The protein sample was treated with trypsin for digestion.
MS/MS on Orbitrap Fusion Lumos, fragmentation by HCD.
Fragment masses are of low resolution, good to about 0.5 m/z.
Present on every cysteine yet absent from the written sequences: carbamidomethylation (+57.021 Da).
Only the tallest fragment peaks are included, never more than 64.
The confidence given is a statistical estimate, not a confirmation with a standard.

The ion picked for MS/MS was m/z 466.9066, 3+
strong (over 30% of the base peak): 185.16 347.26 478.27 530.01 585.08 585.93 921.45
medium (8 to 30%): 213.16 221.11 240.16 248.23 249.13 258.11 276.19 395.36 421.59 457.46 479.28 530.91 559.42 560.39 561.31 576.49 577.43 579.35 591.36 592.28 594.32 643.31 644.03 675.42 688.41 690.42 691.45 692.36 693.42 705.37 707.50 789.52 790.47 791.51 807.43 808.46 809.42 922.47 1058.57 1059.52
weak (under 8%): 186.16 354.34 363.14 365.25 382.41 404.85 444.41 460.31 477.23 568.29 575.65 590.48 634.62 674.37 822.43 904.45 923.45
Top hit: LVQHNDTLMAEK [almost certain]
Calculated mass: 1397.6973 Da
Precursor error: +0.5 ppm
Backbone bonds with an ion: 9 of 11
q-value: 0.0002
Precursor neutral mass: 1397.698 Da
Residues whose order the peaks leave open: L8-M9, E11-K12
Labelled peaks: y4 or b4 at 478.27, a2 at 185.16, y9^2+ at 530.01, y8 at 921.45, y3 at 347.26, y6 at 692.36, y8 13C at 922.47, y2 at 276.19, b7 at 808.46, y5 at 591.36, y11^2+ at 643.31, b7-H2O or y7-NH3 at 790.47, y9 at 1058.57, y7 at 807.43, b2 at 213.16, b7 13C at 809.42, y9 13C at 1059.52, y6 13C at 693.42, b6 at 707.50, y7-H2O^2+ at 395.36, y6-NH3 at 675.42, y6-H2O at 674.37, b6^2+ at 354.34